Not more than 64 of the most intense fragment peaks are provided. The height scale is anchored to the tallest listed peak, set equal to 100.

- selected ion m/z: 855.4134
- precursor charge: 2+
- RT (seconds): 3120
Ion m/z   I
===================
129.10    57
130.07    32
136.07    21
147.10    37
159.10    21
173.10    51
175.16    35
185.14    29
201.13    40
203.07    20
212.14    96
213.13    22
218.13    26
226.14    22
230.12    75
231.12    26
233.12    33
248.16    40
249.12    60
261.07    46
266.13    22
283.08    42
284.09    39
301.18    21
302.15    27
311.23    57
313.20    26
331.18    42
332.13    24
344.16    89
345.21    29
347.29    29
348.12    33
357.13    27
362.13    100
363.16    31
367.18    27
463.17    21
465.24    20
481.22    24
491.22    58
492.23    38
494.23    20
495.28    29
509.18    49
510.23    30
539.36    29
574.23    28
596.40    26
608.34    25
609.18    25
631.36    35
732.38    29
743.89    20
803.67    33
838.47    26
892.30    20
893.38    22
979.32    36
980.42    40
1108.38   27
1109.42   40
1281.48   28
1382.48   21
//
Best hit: GATVTTAESC(+57.02)TGGWLAK, 0.99
Chemical formula: C72H116N20O26S; Mass error: +1.9 ppm; Share of listed intensity explained: 31%; Cleavages seen: 11 of 16; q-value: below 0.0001; Precursor neutral mass: 1708.812 Da; Order taken from the database: G1-A2, V4-A7, G13-W14
Marked peaks:
ion	m/z
b(2)	129.10
y(1)	147.10
imm. W	159.10
y(2)-NH3	201.13
b(3)-H2O	212.14
y(2)	218.13
b(3)	230.12
a(4)	301.18
b(4)-H2O	311.23
y(3)-H2O	313.20
y(3)	331.18
y(9)-H2O++	481.22
y(5)	574.23
y(6)	631.36
y(7)	732.38
y(8)	892.30
y(9)	979.32
y(10)	1108.38

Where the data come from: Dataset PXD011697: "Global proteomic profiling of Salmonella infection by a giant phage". Biological source: Salmonella phage SPN3US. Experimental condition: material: cells; medium: M9CA medium with glucose. The digest was prepared with trypsin. Spectra were acquired on Orbitrap Fusion Lumos. MS2 resolution: low (0.5 m/z tolerance).